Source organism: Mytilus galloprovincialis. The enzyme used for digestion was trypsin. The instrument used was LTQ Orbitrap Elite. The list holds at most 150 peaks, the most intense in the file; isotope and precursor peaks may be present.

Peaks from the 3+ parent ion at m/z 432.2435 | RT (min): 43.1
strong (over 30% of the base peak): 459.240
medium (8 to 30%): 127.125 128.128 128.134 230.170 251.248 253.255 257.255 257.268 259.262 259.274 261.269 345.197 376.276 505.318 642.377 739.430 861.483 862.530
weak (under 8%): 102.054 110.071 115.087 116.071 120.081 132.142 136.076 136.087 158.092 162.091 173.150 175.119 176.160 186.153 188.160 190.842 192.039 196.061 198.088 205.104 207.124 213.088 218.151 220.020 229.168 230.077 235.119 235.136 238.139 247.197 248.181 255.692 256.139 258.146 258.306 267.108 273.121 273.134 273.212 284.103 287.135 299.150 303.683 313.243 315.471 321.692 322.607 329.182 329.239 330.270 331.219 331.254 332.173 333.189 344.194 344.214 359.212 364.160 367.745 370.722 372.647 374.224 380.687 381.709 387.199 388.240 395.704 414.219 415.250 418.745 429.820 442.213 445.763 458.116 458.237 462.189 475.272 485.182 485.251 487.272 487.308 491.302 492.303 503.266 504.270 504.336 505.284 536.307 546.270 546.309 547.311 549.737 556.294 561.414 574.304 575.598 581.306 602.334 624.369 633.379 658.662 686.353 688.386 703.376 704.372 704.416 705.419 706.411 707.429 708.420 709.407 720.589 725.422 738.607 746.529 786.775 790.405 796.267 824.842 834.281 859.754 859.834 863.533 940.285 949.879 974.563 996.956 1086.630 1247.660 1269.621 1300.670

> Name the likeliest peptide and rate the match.
(tmt)-DNPPHEK(tmt)
Assignment confidence: high
Next best: nothing close

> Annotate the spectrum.
459.240: b2, 505.318: y2, 230.170: intact tag, 345.197: b1, 376.276: y1, 128.128: reporter, 128.134: reporter, 642.377: y3, 127.125: reporter, 739.430: y4, 110.071: H immonium, 487.308: y2-H2O, 556.294: b3, 321.692: y3 2+, 442.213: b2-NH3, 102.054: E immonium, 332.173: internal-PPH, 395.704: b5 2+, 790.405: b5, 624.369: y3-H2O, 364.160: internal-PHE, 418.745: y5 2+

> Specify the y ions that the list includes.
y1, y2, y3, y4 and y5.

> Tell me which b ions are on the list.
b1, b2, b3 and b5.

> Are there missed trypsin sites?
Count: 0.